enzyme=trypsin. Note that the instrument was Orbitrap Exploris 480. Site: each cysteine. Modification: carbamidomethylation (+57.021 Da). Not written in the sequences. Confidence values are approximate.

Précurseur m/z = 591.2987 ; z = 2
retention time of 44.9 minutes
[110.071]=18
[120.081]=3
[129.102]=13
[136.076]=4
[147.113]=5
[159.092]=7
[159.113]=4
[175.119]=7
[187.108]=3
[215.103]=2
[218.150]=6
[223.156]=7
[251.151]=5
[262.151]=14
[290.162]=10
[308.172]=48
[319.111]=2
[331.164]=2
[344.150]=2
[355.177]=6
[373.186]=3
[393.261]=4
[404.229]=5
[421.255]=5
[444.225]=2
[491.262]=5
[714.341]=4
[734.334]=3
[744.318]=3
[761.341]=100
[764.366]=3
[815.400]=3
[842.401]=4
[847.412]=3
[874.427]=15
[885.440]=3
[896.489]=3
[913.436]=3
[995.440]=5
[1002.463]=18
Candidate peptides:
1) GLHIPAESDSR (prob. 80%)
2) another sequence or form (prob. 20%)
Ion assignments: imm(H) at 110.071, y1 at 175.119, LH-CO internal at 223.156, LH internal at 251.151, y2 at 262.151, b3-H2O at 290.162, b3 at 308.172, a4 at 393.261, b4 at 421.255, y7-NH3 at 744.318, y7 at 761.341, y8 at 874.427